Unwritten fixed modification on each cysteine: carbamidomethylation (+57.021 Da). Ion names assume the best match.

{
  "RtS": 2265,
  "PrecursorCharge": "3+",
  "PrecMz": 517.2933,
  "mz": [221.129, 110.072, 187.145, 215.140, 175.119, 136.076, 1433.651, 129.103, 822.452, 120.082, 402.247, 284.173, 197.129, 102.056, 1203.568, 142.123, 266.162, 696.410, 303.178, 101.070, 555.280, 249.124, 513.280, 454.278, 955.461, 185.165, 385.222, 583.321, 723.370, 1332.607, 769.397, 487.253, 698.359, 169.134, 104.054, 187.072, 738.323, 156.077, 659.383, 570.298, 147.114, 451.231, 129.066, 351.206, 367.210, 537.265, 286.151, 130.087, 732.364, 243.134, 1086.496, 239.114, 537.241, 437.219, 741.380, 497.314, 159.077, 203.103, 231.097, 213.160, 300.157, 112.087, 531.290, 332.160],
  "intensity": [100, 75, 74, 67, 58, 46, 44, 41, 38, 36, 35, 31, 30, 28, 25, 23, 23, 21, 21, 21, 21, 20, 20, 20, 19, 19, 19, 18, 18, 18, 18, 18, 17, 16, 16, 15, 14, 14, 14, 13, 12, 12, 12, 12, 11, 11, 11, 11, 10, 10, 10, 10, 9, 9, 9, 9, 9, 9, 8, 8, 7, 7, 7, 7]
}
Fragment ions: 110.07 = immonium H | 215.14 = a2 | 129.10 = y1-H2O | 284.17 = y2 | 102.06 = a1 | 266.16 = y2-H2O | 696.41 = y6 | 555.28 = b5-H2O | 454.28 = y4 | 583.32 = y5 | 723.37 = b7-H2O | 147.11 = y1 | 130.09 = y1-NH3 | 243.13 = b2 | 437.22 = int EGIH | 741.38 = b7 | 300.16 = int LEG
Match: EIDKSPAILEGIHK
Confidence: 0.99
Molecular formula: C69H116N18O22
Intensity explained: 30%
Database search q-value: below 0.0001
Residues whose order the peaks leave open: E1-I2, D3-A7, G11-I12
Likely interfering peptide: TFTLMGEAGAGQHTK/3 at m/z 516.92, with 249.12 = b2 | 385.22 = y3 | 513.28 = y4 | 570.30 = y5 | 698.36 = y7 | 769.40 = y8 | 955.46 = y10 | 1086.50 = y11

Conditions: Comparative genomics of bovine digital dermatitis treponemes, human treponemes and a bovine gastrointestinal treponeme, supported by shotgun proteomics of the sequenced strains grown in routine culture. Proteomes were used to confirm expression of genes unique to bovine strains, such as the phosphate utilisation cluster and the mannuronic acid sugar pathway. Sample details: material: cell pellet. Protease used: trypsin. Data acquired on Q Exactive.